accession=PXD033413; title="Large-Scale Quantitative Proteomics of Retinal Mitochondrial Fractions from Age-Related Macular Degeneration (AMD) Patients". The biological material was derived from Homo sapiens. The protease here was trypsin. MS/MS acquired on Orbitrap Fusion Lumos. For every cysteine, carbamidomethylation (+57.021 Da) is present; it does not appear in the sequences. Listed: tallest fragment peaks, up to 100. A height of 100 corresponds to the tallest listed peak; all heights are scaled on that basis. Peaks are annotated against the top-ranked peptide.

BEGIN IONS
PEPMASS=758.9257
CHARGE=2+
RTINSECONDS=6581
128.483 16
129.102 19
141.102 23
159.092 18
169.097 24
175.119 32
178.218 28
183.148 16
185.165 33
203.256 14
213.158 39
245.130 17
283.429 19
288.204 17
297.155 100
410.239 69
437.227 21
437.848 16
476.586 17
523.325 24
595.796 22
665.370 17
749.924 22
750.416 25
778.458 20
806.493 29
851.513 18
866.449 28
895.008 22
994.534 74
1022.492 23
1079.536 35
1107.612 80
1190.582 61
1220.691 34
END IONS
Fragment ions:
internal AP-CO	141.10
internal AP	169.10
y1	175.12
b3	297.16
b4	410.24
b5	523.33
precursor-H2O(2+)	749.92
precursor-NH3(2+)	750.42
y9	994.53
y10	1107.61
y11	1220.69
Match: QAPLLTLYSAQGVR
Confidence: moderate
Neutral mass: 1515.837 Da